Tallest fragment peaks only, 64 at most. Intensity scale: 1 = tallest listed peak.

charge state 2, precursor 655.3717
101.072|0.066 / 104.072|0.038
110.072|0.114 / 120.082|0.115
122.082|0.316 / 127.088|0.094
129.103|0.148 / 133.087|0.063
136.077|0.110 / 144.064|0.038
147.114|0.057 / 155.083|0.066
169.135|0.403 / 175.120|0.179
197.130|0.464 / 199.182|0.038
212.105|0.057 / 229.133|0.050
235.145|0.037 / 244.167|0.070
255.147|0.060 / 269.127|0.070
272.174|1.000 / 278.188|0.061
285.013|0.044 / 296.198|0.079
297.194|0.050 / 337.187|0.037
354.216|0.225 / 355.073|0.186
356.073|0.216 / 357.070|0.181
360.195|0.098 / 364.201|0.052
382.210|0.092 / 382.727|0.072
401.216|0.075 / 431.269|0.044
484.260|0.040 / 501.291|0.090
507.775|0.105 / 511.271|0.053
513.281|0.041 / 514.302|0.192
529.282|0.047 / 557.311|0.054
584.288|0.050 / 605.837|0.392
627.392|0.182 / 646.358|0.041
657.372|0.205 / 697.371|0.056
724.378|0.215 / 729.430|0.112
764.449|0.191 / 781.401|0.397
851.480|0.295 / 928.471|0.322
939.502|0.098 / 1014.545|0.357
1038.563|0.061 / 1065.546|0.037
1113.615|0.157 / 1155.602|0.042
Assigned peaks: 110.07 = imm H, 120.08 = imm F, 129.10 = y1-H2O, 147.11 = y1, 169.14 = a2, 197.13 = b2, 278.19 = b3-H2O, 296.20 = b3, 431.27 = internal VFAL, 507.78 = y9^2+, 514.30 = b5, 557.31 = y10^2+, 627.39 = b6, 1014.55 = y9, 1113.62 = y10
Assignment: PVVFALSNPTHK, low

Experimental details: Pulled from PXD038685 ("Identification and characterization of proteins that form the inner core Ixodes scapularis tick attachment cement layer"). Species listed for the study: Ixodes scapularis and Oryctolagus cuniculus. Laser-captured cement from skin cryosections extracted in urea buffer, reduced (TCEP), alkylated (iodoacetamide), trypsin-digested in solution; nanoflow reversed-phase C18 LC-MS/MS on Easy NanoLC II with Q Exactive, searched against tick and rabbit proteins. Sample details: extract: urea protein extract, trypsin digest. The protease used was trypsin. MS used: Q Exactive HF.